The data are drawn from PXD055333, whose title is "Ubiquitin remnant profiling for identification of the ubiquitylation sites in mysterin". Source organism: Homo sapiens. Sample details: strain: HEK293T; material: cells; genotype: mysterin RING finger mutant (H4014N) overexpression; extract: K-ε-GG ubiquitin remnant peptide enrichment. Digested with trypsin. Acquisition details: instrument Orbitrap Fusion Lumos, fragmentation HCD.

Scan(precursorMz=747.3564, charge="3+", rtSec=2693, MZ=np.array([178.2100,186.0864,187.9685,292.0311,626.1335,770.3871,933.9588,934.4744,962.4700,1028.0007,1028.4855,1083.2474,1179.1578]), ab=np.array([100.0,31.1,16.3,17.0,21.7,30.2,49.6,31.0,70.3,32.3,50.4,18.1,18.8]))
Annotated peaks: 186.0864 -> b2+ | 770.3871 -> y12++ | 933.9588 -> y15++ | 962.4700 -> y16++
Putative peptide: GQMGPTEQGPYAK(gg)TYEGRR
ID confidence: possible
Observed mass: 2239.047 Da